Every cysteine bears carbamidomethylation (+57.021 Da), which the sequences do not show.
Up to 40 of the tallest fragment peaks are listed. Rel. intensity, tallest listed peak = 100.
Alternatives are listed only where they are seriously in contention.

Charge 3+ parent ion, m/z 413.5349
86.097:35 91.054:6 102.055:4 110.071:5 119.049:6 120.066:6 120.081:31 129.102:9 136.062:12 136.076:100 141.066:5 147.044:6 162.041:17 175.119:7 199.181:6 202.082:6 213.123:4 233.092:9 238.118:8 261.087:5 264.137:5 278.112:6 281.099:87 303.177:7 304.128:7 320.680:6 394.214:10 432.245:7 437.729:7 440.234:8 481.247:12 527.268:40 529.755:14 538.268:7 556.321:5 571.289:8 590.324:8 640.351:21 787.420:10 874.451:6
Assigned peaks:
| m/z | ion |
|---|---|
| 136.08 | imm Y |
| 527.27 | y4 |
| 86.10 | imm L/I |
| 120.08 | imm F |
| 640.35 | y5 |
| 529.76 | y9-NH3(2+) |
| 481.25 | y8(2+) |
| 394.21 | y6(2+) |
| 787.42 | y6 |
| 440.23 | y3 |
| 538.27 | y9(2+) |
| 175.12 | y1 |
| 437.73 | y7(2+) |
| 303.18 | y2 |
| 874.45 | y7 |
| 278.11 | b2 |
| 202.08 | int. NS |
| 320.68 | y5(2+) |
| 264.14 | y4(2+) |
| 110.07 | imm H |
| 261.09 | b2-NH3 |
Interpretation: YNSSFISHQR
P(correct): 0.99
PTMs: none
Monoisotopic mass: 1237.5840 Da
Mass error: -0.9 ppm
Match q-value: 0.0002
Source protein: Zinc finger protein 485 (ZNF485, Q8NCK3)
Order taken from the database: none

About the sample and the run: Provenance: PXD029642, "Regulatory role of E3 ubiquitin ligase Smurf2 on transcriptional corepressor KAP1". This one is from Homo sapiens. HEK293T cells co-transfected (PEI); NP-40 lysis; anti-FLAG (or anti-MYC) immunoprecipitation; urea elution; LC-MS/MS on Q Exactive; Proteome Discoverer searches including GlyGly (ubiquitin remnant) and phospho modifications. Enzyme used for proteolysis: trypsin. Spectra were acquired by HCD fragmentation; the instrument was Q Exactive.